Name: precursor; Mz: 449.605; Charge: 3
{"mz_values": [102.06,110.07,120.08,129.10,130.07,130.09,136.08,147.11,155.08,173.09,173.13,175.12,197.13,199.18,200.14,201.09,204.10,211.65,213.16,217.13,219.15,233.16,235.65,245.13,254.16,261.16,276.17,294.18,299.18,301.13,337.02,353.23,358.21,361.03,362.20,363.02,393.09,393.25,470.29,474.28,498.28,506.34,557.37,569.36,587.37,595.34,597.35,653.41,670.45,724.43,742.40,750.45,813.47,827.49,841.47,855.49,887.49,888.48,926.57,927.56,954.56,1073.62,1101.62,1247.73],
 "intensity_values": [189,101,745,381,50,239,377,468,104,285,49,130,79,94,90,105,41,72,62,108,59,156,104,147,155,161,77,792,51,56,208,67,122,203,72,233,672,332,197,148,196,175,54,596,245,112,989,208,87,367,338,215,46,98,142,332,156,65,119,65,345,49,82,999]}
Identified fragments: 147.11 y1, 294.18 y2, 393.25 y3, 506.34 y4, 653.41 y5, 750.45 y6, 1247.73 y10, 197.13 b2, 353.23 b3, 597.35 b5, 299.18 b5²⁺, 841.47 b7, 954.56 b8, 129.10 y1-H2O, 130.09 y1-NH3, 276.17 y2-H2O, 217.13 b4-NH3²⁺, 569.36 a5, 813.47 a7, 926.57 a8, 213.16 int. IV, 233.16 int. FI-CO, 245.13 int. PF, 254.16 int. PR, 261.16 int. FI, 358.21 int. PFI, 498.28 int. PRPF, 595.34 int. PRPFP, 742.40 int. PRPFPF, 120.08 immonium F
Leading candidate: VPRPFPFIVFK (confidence 99%)
Molecular formula: C70H103N15O12 | Calculated mass: 1345.7911 Da | Explained intensity: 62% | Backbone bonds with an ion: 9 of 10 | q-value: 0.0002 | From protein: Bifunctional dihydrofolate reductase-thymidylate synthase (Q27783) | Location: 486-496 | Observed mass: 1345.793 Da

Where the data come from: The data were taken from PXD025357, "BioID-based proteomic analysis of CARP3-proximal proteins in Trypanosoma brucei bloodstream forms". Species: Trypanosoma brucei. Sample details: material: cells; time: bloodstream form. Protease used: trypsin. The instrument in this experiment was Q Exactive. Fragment peaks have been charge-reduced to 1+ wherever their charge could be determined.